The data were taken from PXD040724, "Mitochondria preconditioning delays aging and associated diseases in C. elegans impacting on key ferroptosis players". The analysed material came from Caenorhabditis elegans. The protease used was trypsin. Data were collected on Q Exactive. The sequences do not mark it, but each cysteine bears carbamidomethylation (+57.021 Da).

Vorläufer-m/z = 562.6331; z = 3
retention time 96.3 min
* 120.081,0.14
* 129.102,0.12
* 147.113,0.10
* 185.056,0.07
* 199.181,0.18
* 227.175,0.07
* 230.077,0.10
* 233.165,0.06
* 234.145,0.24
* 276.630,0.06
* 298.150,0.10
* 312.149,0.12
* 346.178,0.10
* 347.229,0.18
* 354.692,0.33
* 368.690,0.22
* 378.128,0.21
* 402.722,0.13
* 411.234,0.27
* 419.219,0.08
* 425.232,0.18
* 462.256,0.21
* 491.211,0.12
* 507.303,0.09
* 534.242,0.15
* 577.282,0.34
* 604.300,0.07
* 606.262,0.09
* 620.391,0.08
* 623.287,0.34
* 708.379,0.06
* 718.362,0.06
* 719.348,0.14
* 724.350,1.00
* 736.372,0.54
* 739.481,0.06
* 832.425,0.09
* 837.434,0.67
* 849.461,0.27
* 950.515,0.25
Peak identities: 147.113 y1 +K | 234.145 y2 +S | 347.229 y3 +L | 462.256 y4 +D | 577.282 y5 +D | 724.350 y6 +F | 837.434 y7 +I | 419.219 y7²⁺ | 950.515 y8 +I | 230.077 b2 +DN | 276.630 b5²⁺ +GKH | 623.287 b6 +A | 312.149 b6²⁺ | 736.372 b7 +L | 368.690 b7²⁺ | 849.461 b8 +I | 425.232 b8²⁺ | 129.102 y1-H2O | 534.242 b5-H2O | 606.262 b6-NH3 | 718.362 b7-H2O | 719.348 b7-NH3 | 832.425 b8-NH3 | 708.379 a7 | 199.181 internal-LI-CO | 227.175 internal-LI | 378.128 internal-FDD | 491.211 internal-IFDD | 120.081 Imm-F
ID: DNGKHALIIFDDLSK, very high
PTMs: none
Elemental formula: C75H120N20O24
Theoretical neutral mass: 1684.8784 Da
Matched intensity: 82%
Precursor neutral mass: 1684.877 Da
Residues the ladder does not order: D1-N2, G3-H5